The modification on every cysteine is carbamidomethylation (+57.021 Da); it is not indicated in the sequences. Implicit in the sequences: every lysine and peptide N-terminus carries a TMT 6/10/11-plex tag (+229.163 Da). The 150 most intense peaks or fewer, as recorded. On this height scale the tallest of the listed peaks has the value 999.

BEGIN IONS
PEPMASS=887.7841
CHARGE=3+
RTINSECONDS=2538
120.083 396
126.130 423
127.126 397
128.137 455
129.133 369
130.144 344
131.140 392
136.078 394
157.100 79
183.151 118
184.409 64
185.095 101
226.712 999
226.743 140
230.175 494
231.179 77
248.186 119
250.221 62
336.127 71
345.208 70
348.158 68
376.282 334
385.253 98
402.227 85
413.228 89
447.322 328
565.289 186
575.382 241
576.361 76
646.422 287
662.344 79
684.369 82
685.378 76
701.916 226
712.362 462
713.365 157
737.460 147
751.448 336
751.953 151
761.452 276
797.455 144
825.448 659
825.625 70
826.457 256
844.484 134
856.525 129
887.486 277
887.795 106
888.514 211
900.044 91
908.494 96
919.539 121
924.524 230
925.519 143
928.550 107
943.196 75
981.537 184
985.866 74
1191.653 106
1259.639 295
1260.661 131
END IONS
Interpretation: GDYFLVGYDFPSYM(ox)DAQAK (0.99)
Theoretical neutral mass: 2660.2874 Da
Matched intensity: 69%
Bonds covered: 13 of 18
Neutral mass: 2660.330 Da
Ion assignments: 376.28 is y(1) | 447.32 is y(2) | 575.38 is y(3) | 646.42 is y(4) | 761.45 is y(5) | 908.49 is y(6) | 402.23 is b(2) | 565.29 is b(3) | 712.36 is b(4) | 825.45 is b(5) | 924.52 is b(6) | 981.54 is b(7) | 1259.64 is b(9) | 844.48 is y(6)-CH4SO | 1191.65 is y(9)-CH4SO | 684.37 is a(4) | 797.46 is a(5) | 887.80 is precursor+++ | 157.10 is VG internal | 185.10 is PS internal | 336.13 is GYD internal | 348.16 is PSY internal | 120.08 is F immonium | 136.08 is Y immonium | 230.18 is whole tag | 126.13 is tag reporter | 127.13 is tag reporter | 128.14 is tag reporter | 129.13 is tag reporter | 130.14 is tag reporter | 131.14 is tag reporter | 231.18 is whole tag M+1 | 713.37 is b(4) M+1 | 826.46 is b(5) M+1 | 925.52 is b(6) M+1 | 1260.66 is b(9) M+1

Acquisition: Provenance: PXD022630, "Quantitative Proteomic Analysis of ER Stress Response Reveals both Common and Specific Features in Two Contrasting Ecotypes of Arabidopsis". This sample is of Arabidopsis thaliana origin. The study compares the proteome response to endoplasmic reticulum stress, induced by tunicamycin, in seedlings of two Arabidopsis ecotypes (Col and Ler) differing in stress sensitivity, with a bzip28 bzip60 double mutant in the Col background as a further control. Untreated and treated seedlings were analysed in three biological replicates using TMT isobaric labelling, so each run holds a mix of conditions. Digestion was done with trypsin. Peptides were fragmented with HCD and the spectra were recorded on Q Exactive.